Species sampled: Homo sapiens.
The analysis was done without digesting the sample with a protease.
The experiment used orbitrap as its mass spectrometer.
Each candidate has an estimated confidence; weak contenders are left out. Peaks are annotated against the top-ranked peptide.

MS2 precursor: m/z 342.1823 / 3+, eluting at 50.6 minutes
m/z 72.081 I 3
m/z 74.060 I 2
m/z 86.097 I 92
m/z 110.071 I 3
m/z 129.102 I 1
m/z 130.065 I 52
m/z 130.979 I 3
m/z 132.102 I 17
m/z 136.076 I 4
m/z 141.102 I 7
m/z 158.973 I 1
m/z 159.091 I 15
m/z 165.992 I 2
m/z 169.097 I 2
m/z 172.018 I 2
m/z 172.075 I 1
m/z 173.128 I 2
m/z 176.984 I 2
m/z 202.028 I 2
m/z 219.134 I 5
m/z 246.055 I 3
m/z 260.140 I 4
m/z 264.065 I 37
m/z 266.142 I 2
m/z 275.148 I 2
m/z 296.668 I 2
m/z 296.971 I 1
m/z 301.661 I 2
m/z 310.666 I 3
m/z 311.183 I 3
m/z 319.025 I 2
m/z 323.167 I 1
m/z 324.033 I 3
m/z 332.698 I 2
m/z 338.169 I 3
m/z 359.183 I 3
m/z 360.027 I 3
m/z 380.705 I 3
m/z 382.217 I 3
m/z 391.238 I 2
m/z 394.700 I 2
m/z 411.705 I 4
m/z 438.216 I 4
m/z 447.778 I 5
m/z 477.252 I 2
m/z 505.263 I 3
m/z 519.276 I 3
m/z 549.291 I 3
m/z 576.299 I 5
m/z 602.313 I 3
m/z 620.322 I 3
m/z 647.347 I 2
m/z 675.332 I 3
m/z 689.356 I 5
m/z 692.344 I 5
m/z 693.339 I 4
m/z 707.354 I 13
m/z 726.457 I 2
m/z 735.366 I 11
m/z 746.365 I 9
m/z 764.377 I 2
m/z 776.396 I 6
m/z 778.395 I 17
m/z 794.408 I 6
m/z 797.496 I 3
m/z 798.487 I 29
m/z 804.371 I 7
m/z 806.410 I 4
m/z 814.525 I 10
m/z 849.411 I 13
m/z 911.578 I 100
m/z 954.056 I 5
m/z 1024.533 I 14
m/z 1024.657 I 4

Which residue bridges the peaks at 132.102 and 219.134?
Taking the difference yields 87.032, in agreement with serine (S), residue mass 87.032.

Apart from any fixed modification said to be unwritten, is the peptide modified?
None.

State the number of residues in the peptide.
The peptide has 9 residues.

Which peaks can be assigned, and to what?
m/z 132.102: y1+ +L
m/z 219.134: y2+ +S
m/z 477.252: y8++
m/z 169.097: b2+ +AP
m/z 382.217: b4+ +GR
m/z 519.276: b5+ +H
m/z 260.140: b5++
m/z 620.322: b6+ +T
m/z 310.666: b6++
m/z 806.410: b7+ +W
m/z 602.313: b6-H2O+
m/z 301.661: b6-H2O++
m/z 394.700: b7-H2O++
m/z 438.216: b8-H2O++
m/z 141.102: a2+
m/z 1024.533: precursor+
m/z 311.183: int(PGR)
m/z 549.291: int(PGRHT)
m/z 735.366: int(PGRHTW)
m/z 74.060: imm. T
m/z 86.097: imm. L/I
m/z 110.071: imm. H
m/z 159.091: imm. W

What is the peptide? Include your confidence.
APGRHTWSL
Posterior probability: 0.99
Alternative assignments: -

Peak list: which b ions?
b2, b4, b5, b6 and b7.

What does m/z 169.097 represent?
For m/z 169.097, the assignment is b2+: the first 2 residues (AP), charge 1+.

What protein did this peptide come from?
Protein APCDD1 (APCDD1, Q8J025), residues 488 to 496.

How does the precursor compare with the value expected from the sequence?
The theoretical m/z is 342.1823, which gives an error of +0.1 ppm.